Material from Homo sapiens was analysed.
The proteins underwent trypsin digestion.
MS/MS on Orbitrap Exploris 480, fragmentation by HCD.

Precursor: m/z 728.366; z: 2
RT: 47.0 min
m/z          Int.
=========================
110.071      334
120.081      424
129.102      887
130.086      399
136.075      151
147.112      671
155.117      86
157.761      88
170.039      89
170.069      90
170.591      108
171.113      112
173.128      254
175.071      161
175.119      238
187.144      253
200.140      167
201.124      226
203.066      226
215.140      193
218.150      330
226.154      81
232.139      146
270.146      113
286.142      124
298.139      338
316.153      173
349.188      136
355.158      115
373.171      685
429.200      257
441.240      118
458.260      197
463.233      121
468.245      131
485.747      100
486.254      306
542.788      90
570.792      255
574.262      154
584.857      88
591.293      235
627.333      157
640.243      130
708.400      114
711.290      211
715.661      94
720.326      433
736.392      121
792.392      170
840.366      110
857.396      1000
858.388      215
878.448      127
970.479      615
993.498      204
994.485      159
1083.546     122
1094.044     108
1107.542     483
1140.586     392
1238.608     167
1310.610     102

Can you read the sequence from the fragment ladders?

The neutral mass calculated from the precursor m/z 728.366 and charge 2+ is 1454.717 Da.

y ladder as read from the C-terminus, with water plus a proton (19.018) as the base:
y1 147.112: +128.094 = K
y2 218.150: +71.038 = A
y3 349.188: +131.038 = M
y4 463.233: +114.045 = N
y5 591.293: +128.060 = Q
y6 720.326: +129.033 = E
y7 857.396: +137.070 = H
y8 970.479: +113.083 = L/I
y9 1083.546: +113.067 = L/I
y10 1140.586: +57.040 = G
Remainder from the last y ion to MH+: 315.14 = perhaps E + W (order unknown)

b-ion series, N-terminus onward, starting at 1.007 (a proton):
b2 203.066: +202.059 = perhaps A + M, or C + V, or D + S (order unknown)
b3 316.153: +113.087 = L/I
b4 373.171: +57.018 = G
b5 486.254: +113.083 = L/I
b7 736.392: +250.138 = perhaps H + L/I (order unknown)
b9 993.498: +257.106 = perhaps A + W, or E + Q (order unknown)
b10 1107.542: +114.044 = N
Whole peptide (MH+, less water) minus the last b ion: 330.17 = an unresolved gap

Result: <gap 202.059>LGLLHEQNMAK, incomplete where a mass is shown. I and L are not distinguished.

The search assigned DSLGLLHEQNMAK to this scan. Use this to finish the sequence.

- DS: calculated 202.059, observed 202.059
Peptide mass: 1454.719 Da (calculated).

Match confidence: 99%
Ion assignments: 110.071 immonium H, 129.102 y1-H2O, 130.086 y1-NH3, 147.112 y1, 171.113 internal-LG, 175.071 a2, 200.140 y2-H2O, 201.124 y2-NH3, 203.066 b2, 218.150 y2, 298.139 b3-H2O, 316.153 b3, 349.188 y3, 355.158 b4-H2O, 373.171 b4, 429.200 y7(2+), 458.260 a5, 463.233 y4, 468.245 b5-H2O, 485.747 y8(2+), 486.254 b5, 570.792 y10(2+), 574.262 y5-NH3, 591.293 y5, 627.333 y11(2+), 708.400 a7, 720.326 y6, 736.392 b7, 840.366 y7-NH3, 857.396 y7, 970.479 y8, 993.498 b9, 1083.546 y9, 1107.542 b10, 1140.586 y10, 1238.608 b11